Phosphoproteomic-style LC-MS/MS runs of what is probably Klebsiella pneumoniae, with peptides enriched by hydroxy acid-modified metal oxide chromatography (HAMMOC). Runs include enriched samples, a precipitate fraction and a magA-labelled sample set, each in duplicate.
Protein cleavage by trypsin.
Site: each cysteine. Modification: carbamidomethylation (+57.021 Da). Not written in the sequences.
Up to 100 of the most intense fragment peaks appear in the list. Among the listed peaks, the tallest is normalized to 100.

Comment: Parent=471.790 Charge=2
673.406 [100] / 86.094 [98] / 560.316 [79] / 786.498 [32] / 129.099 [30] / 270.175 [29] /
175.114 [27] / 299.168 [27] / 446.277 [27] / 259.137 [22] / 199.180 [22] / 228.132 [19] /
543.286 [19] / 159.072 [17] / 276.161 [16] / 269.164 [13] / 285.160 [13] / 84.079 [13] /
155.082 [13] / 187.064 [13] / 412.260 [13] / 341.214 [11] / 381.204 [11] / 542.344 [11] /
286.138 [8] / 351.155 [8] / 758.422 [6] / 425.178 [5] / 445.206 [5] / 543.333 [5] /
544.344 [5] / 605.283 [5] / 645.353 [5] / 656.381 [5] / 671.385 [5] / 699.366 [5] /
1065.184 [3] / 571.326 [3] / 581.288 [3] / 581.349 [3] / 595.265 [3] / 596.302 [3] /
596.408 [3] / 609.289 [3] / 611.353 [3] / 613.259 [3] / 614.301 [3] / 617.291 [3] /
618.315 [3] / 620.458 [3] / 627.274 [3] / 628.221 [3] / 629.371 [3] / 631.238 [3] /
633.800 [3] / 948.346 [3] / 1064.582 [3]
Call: GVILNAVTR 99%
Modifications: none
Intensity explained: 71%
Observed mass: 941.565 Da
Residues the ladder does not order: G1-V2, A6-V7
Fragment ions:
175.11: y1
276.16: y2
446.28: y4
560.32: y5
673.41: y6
786.50: y7
270.18: b3
259.14: y2-NH3
543.29: y5-NH3
656.38: y6-NH3
129.10: a2
228.13: internal-LN
285.16: internal-NAV
299.17: internal-LNA
341.21: internal-ILN
412.26: internal-ILNA
86.09: immonium L/I